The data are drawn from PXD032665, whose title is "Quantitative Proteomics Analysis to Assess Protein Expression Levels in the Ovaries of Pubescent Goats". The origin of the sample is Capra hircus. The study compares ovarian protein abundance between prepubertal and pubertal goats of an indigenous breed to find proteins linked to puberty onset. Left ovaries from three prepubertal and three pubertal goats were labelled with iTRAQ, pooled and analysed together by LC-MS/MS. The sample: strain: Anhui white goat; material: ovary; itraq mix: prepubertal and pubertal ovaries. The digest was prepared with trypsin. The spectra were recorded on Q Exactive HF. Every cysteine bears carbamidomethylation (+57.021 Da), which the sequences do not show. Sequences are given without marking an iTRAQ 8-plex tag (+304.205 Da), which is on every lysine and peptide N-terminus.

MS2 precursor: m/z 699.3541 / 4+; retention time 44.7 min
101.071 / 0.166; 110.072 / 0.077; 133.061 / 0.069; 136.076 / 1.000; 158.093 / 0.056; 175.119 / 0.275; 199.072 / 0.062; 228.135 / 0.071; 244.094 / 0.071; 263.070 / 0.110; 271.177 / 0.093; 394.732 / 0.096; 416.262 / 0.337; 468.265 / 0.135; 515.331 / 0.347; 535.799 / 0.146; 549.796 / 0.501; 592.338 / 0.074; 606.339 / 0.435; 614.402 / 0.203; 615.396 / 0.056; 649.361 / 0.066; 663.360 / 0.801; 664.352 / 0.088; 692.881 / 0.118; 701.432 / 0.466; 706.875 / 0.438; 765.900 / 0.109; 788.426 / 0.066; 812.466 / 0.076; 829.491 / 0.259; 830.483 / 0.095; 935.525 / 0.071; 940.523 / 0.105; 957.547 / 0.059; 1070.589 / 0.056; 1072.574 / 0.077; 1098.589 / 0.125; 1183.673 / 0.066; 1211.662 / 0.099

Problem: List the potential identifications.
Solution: TRPEFYLNSYM[Oxidation]DQQSVVGAIR [99%]

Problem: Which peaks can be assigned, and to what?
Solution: Imm-Y = 136.076; b(8)^2+ = 663.360; b(6)^2+ = 549.796; y(7) = 701.432; b(9)^2+ = 706.875; b(7)^2+ = 606.339; y(5) = 515.331; y(4) = 416.262; y(1) = 175.119; y(8) = 829.491; y(6) = 614.402; Imm-Q = 101.071; b(5)^2+ = 468.265; b(6) = 1098.589; internal M[Oxidation]D = 263.070; y(9)-17 = 940.523; b(7) = 1211.662; b(4)^2+ = 394.732; y(2)-17 = 271.177; y(10) = 1072.574; y(8)-17 = 812.466; internal DQ = 244.094; internal LN = 228.135; b(5) = 935.525; a(7) = 1183.673; y(9) = 957.547; y(1)-17 = 158.093; a(6) = 1070.589

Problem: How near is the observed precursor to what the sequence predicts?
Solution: Expected m/z 699.3588; deviation -6.8 ppm.

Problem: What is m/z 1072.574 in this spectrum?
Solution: The ion y(10) gives the peak at m/z 1072.574; it corresponds to the last 10 residues (DQQSVVGAIR), charge 1+.